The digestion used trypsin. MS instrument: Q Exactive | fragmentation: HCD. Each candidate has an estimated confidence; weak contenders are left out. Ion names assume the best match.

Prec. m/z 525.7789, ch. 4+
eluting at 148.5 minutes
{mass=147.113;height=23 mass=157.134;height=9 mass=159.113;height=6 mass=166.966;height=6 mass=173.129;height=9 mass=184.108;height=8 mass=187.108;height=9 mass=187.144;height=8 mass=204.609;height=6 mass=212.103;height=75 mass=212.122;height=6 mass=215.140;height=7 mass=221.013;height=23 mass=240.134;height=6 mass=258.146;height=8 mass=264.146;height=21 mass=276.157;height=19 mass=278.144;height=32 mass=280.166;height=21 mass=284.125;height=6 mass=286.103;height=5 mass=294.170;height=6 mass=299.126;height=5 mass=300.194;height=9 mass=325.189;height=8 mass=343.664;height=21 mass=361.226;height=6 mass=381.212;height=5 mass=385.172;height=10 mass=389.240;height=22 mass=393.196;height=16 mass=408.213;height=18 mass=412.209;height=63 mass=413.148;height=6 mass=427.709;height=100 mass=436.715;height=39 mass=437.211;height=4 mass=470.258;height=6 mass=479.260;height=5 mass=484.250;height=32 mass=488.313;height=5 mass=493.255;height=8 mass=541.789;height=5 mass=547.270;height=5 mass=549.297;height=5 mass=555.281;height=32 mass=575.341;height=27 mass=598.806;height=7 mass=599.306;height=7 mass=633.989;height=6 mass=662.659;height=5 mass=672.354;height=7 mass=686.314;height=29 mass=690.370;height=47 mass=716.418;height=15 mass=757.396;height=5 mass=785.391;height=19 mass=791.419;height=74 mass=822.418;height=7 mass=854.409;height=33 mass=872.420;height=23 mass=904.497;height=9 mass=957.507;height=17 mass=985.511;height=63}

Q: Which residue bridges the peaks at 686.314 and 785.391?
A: Measured gap 99.077 versus residue mass 99.068: a match to valine (V).

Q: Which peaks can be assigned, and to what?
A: 427.709 b7-H2O++, 212.103 int(PN), 791.419 y7, 985.511 b8, 690.370 y6, 436.715 b7++, 854.409 b7-H2O, 484.250 b8-H2O++, 555.281 b4, 278.144 b4++, 686.314 b5, 575.341 y5, 147.113 y1, 872.420 b7, 389.240 y3, 343.664 b5++, 785.391 b6, 276.157 y2, 408.213 b3, 957.507 a8, 393.196 b6++, 904.497 y8, 187.108 int(VS), 300.194 int(VSL), 187.144 int(IT-CO), 493.255 b8++, 258.146 y2-H2O, 325.189 int(LPN), 184.108 int(PN-CO), 599.306 b10++ iso1, 598.806 b10++, 215.140 int(IT), 672.354 y6-H2O, 204.609 b3++, 294.170 b2, 159.113 int(VS-CO), 541.789 b9++, 549.297 y10-H2O++, 757.396 a6, 488.313 y4

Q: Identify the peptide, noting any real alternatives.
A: {"RHNFMVSLPNITDSVIEK": "very strong, 99%"}

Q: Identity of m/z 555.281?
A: The ion observed at m/z 555.281 is b4. It represents the first 4 residues (RHNF), charge 1+.

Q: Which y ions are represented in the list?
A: y1, y2, y3, y4, y5, y6, y7 and y8.

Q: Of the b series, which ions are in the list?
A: b2, b3, b4, b5, b6, b7, b8, b9 and b10.